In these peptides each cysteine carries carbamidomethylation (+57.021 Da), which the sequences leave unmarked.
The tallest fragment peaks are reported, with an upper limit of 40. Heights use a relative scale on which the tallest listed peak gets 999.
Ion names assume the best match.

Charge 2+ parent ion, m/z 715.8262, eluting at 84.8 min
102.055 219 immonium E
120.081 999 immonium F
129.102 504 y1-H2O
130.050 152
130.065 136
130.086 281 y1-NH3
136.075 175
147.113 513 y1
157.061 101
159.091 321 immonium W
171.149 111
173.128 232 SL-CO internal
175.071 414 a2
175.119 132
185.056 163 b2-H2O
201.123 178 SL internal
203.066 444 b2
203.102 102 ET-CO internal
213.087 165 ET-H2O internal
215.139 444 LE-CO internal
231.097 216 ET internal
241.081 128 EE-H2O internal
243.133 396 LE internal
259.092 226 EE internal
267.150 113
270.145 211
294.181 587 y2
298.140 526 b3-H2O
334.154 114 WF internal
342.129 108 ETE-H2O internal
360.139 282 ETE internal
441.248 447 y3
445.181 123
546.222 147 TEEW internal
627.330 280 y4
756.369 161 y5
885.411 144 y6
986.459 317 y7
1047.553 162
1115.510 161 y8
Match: DSLETEEWFFK
Chance of being right: 0.99
Mods: none
Error: -1.6 ppm
Share of listed intensity explained: 87%
Backbone bonds with an ion: 9 of 10
Species: Homo sapiens

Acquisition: In terms of species, the sample is from Homo sapiens. Conditions of this sample: material: primary macrophages; treatment: uninfected; time: 6 h; extract: phosphopeptide enrichment (iron affinity); method: Q Exactive positive DDA top10 HCD, 110 min gradient. Which fragmentation method? HCD.